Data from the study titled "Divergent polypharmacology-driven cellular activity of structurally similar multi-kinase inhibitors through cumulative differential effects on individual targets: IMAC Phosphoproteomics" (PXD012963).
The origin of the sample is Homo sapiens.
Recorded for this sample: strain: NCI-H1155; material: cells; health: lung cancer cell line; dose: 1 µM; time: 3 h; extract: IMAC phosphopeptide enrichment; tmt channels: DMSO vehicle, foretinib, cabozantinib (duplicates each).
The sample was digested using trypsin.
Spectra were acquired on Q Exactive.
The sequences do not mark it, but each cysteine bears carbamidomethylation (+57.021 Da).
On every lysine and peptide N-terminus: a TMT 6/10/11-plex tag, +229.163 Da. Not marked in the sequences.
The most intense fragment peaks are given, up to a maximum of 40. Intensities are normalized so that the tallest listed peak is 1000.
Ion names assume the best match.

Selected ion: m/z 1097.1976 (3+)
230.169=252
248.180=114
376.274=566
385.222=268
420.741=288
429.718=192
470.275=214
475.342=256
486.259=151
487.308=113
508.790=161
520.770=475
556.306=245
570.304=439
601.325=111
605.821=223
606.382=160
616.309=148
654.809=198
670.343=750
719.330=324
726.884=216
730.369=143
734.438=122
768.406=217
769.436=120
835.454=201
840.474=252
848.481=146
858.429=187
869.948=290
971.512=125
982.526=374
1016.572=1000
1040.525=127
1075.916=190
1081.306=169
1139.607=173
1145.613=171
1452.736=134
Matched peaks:
ion	m/z
y1	376.274
y2	475.342
y3	606.382
y4	734.438
y5	848.481
y7	1016.572
y7++	508.790
y8	1145.613
b3	601.325
b4	730.369
b5	858.429
b5++	429.718
b6	971.512
b6++	486.259
b9++	654.809
b10++	719.330
b7-H3PO4	1040.525
b7-H3PO4++	520.770
b8-H3PO4	1139.607
b8-H3PO4++	570.304
b9-H3PO4++	605.821
b10-H3PO4++	670.343
b11-H3PO4++	726.884
b14-H3PO4++	869.948
whole tag	230.169
Peptide: AYHEQLS(ph)VAEITNACFEPANQMVK with an M+1 precursor [fairly confident]
Elemental formula: C135[13C]8H225N34[15N]2O46PS2
Calculated monoisotopic mass: 3287.5762 Da
Cleavages seen: 13 of 23